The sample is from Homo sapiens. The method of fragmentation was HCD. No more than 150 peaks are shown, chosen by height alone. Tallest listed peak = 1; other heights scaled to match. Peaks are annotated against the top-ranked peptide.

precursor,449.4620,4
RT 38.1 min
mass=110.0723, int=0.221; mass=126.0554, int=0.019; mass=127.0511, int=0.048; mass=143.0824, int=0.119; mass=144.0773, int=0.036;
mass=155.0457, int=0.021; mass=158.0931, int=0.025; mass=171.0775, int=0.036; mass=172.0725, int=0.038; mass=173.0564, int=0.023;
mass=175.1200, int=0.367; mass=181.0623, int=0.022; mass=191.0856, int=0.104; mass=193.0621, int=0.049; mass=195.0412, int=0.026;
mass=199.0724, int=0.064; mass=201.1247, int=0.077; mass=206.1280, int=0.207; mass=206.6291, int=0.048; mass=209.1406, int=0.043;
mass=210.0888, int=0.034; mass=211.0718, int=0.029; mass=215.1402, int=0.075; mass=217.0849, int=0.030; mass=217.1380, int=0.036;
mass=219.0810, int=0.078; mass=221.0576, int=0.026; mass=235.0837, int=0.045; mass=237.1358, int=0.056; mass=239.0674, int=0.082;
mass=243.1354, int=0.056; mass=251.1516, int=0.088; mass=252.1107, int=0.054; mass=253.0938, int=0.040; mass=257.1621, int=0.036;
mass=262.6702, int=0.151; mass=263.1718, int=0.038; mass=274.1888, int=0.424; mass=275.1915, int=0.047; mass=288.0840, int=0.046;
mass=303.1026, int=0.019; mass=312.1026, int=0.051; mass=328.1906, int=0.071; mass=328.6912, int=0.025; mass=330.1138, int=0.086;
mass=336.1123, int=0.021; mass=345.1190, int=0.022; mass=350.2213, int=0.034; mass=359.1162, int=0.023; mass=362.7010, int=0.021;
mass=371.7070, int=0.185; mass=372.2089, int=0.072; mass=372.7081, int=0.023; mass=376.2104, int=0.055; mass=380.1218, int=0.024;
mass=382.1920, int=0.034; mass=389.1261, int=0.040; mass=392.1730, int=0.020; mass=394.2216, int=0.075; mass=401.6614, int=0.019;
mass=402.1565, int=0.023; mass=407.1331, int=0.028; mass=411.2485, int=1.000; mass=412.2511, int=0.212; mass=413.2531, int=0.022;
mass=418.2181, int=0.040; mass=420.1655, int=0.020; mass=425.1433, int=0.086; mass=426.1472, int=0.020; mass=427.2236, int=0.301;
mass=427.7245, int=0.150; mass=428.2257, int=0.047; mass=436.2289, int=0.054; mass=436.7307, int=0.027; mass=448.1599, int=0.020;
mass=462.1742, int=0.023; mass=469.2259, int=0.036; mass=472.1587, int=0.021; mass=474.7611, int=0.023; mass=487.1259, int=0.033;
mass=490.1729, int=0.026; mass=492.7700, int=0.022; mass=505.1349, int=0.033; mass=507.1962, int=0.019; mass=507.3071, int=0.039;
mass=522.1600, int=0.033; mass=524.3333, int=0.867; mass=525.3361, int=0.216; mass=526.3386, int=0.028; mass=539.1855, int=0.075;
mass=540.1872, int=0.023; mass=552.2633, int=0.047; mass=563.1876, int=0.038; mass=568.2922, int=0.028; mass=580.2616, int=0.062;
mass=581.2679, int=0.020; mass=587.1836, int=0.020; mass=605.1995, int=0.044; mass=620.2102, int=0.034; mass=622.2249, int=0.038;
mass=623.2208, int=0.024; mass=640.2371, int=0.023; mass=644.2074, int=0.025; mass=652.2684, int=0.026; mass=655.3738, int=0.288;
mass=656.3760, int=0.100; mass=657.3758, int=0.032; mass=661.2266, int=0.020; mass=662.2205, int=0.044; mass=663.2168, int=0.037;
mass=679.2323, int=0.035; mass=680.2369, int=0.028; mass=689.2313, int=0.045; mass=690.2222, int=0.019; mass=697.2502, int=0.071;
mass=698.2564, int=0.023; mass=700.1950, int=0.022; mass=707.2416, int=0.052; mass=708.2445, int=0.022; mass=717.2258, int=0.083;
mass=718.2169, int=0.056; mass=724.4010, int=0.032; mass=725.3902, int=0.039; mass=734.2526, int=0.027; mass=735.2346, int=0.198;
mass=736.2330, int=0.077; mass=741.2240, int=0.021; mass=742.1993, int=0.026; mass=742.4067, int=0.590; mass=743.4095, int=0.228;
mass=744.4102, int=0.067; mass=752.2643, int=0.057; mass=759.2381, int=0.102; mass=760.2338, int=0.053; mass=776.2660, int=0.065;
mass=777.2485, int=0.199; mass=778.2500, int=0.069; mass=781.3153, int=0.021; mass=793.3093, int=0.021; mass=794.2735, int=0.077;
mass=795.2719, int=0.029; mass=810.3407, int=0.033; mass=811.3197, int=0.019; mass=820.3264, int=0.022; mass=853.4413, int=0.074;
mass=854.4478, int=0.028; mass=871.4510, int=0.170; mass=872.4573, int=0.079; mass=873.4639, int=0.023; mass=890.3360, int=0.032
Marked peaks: 175.1200 is y1; 274.1888 is y2; 411.2485 is y3; 206.1280 is y3 2+; 524.3333 is y4; 262.6702 is y4 2+; 655.3738 is y5; 328.1906 is y5 2+; 742.4067 is y6; 371.7070 is y6 2+; 871.4510 is y7; 436.2289 is y7 2+; 492.7700 is y8 2+; 172.0725 is b2; 158.0931 is y1-NH3; 257.1621 is y2-NH3; 394.2216 is y3-NH3; 507.3071 is y4-NH3; 724.4010 is y6-H2O; 362.7010 is y6-H2O 2+; 853.4413 is y7-H2O; 427.2236 is y7-H2O 2+; 155.0457 is b2-NH3; 507.1962 is b5-NH3; 622.2249 is b6-NH3; 794.2735 is b8-NH3; 144.0773 is a2; 173.0564 is int DG; 191.0856 is int SM-CO; 199.0724 is int ES-H2O; 209.1406 is int HV-CO; 215.1402 is int IE-CO; 217.0849 is int ES; 219.0810 is int SM; 237.1358 is int HV; 243.1354 is int IE; 251.1516 is int LH; 252.1107 is int NH; 253.0938 is int HD; 288.0840 is int DGD; 350.2213 is int LHV; 382.1920 is int MLH; 425.1433 is int HDGD; 469.2259 is int SMLH; 110.0723 is imm(H); 206.6291 is y3 2+ M+1; 263.1718 is y4 2+ M+1; 275.1915 is y2 M+1; 328.6912 is y5 2+ M+1; 372.2089 is y6 2+ M+1; 372.7081 is y6 2+ M+2; 412.2511 is y3 M+1; 413.2531 is y3 M+2; 426.1472 is int HDGD M+1; 427.7245 is y7-H2O 2+ M+1; 428.2257 is y7-H2O 2+ M+2; 436.7307 is y7 2+ M+1; 525.3361 is y4 M+1; 526.3386 is y4 M+2; 656.3760 is y5 M+1; 657.3758 is y5 M+2; 743.4095 is y6 M+1; 744.4102 is y6 M+2; 795.2719 is b8-NH3 M+1; 854.4478 is y7-H2O M+1; 872.4573 is y7 M+1; 873.4639 is y7 M+2
Proposed sequence: NGTNHDGDIESMLHVR - 99%
Mods: none
Theoretical neutral mass: 1793.8115 Da
Matched intensity: 70%
Bond coverage: 9 of 15
Protein: Raftlin-2 (RFTN2, Q52LD8)
Measured neutral mass: 1793.819 Da
Order taken from the database: N1-G2, T3-D8